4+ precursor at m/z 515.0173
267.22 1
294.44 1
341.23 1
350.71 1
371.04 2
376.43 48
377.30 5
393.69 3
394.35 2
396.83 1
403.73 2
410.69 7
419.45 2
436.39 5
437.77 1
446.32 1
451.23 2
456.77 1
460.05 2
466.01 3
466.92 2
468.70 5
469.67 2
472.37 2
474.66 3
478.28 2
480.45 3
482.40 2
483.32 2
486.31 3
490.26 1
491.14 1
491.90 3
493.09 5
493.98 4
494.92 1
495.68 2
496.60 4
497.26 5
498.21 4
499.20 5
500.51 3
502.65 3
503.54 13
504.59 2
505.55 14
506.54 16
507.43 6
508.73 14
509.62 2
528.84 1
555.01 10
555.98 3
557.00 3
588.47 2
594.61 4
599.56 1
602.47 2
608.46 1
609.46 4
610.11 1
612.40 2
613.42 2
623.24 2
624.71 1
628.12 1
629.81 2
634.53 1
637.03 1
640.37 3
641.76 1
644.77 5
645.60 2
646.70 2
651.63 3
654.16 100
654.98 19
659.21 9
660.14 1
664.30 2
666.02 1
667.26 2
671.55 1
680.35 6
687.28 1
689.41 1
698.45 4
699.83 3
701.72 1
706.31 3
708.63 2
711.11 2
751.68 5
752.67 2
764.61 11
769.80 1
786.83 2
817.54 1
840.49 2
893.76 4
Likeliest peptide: TPHESM[Oxidation]ASRPPVPPAIPEK, probability 0.75; or anything else, probability 0.25
What each peak is: 486.31 is y_4, 376.43 is y_7++, 654.16 is b_12++ or y_6

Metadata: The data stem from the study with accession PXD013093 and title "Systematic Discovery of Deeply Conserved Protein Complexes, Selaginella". Species: Selaginella moellendorffii. Sample conditions: run type: fraction series; material: green tissue; extract: native protein extract, size exclusion chromatography; fraction: SEC fraction 06. Enzymatic digestion was performed using trypsin. Spectra from Orbitrap Fusion Lumos. Fragments were measured at unit resolution, so match them within 0.5 m/z.